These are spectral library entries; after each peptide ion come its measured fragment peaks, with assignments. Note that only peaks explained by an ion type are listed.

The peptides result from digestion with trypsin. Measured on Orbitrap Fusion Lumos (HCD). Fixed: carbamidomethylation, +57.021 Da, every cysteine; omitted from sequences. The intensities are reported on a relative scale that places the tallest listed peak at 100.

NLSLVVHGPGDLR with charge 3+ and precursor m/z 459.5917
(175.118, 40) y1
(200.139, 92) a2
(271.174, 15) y2-NH3
(288.202, 100) y2
(300.191, 31) int(SLV)
(376.194, 24) y7++
(425.729, 17) y8++
(475.262, 18) y9++
(557.305, 27) y5
(575.321, 38) y11++
(614.325, 61) y6
(751.381, 52) y7
Match confidence: near certain, 99%

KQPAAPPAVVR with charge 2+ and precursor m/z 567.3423
(141.102, 1) int(PA-CO)
(169.097, 2) int(PA)
(175.118, 2) y1
(239.150, 18) b2-H2O
(240.134, 20) b2-NH3
(257.160, 9) b2
(319.702, 5) y6++
(408.224, 1) b4-NH3
(439.266, 9) y9++
(479.261, 1) b5-NH3
(496.288, 1) b5
(503.295, 1) y10++
(541.345, 2) y5
(558.830, 1) prec-NH3++
(621.368, 2) y6-NH3
(638.398, 16) y6
(709.435, 6) y7
(780.472, 3) y8
(877.523, 100) y9
(988.552, 1) y10-NH3
(1005.585, 1) y10
Match confidence: near certain, 99%

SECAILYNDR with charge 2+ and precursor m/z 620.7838
(133.043, 29) immonium C(cam)
(136.075, 17) immonium Y
(175.118, 53) y1
(189.086, 27) a2
(217.081, 20) b2
(345.158, 17) int(CAI)
(377.112, 18) b3
(404.187, 13) y3
(430.135, 9) b4-H2O
(448.149, 25) b4
(512.749, 50) y8++
(567.251, 61) y4
(680.335, 94) y5
(793.419, 62) y6
(864.454, 48) y7
(1024.490, 100) y8
Match confidence: near certain, 99%